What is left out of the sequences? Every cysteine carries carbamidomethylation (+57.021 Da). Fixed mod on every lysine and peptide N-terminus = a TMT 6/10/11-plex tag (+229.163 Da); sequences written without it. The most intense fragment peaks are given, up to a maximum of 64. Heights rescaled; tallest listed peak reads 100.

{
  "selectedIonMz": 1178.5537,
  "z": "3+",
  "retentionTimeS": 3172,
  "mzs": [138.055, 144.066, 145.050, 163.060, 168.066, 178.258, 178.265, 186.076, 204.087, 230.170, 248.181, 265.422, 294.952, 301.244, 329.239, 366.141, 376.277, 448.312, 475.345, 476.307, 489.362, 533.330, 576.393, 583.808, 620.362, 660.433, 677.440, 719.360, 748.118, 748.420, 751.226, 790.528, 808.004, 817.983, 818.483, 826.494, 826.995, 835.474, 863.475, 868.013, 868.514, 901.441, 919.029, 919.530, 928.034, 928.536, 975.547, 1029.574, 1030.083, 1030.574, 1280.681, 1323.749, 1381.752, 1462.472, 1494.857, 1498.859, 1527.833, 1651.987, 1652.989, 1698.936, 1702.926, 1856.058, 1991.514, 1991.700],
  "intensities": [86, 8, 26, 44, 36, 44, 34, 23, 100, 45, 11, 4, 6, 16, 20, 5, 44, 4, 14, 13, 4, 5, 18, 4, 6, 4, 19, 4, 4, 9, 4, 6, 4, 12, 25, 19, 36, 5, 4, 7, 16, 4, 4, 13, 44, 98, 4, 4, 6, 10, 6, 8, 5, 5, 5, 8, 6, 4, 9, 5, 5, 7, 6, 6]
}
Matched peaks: y_1 +K = 376.277, y_2 +V = 475.345, y_3 +T = 576.393, y_4 +T = 677.440, y_5 +L = 790.528, y_10 = 1323.749, b_1 +V = 329.239, b_2 +F = 476.307, b_3 +G = 533.330, b_4 +S = 620.362, b_5 +Q = 748.420, b_7 +NL = 975.547, a_1 = 301.244, a_2 = 448.312, HexNAc fragment oxonium = 138.055, HexNAc fragment oxonium = 144.066, HexNAc-2H2O oxonium = 168.066, HexNAc-H2O oxonium = 186.076, HexNAc oxonium = 204.087, HexHexNAc oxonium = 366.141, Y0²⁺ = 826.494, Y1²⁺ = 928.034, Y2²⁺ = 1029.574, Y0 = 1651.987, whole tag = 230.170, Y0²⁺ M+1 = 826.995, Y2²⁺ M+1 = 1030.083
Top candidate: VFGSQNLTTVK plus an N-glycan near 1882 Da; its composition is open, probability 90%
Measured neutral mass: 3532.639 Da

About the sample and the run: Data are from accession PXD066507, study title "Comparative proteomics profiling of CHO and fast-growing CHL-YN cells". The sample was prepared from Cricetulus griseus. Sample conditions: tmt channels: CHO-K1-IgG cells, CHL-YN-IgG cells, lung tissue (triplicates); fraction: 24. Cleaved with trypsin. MS instrument: Orbitrap Fusion Lumos | fragmentation: HCD.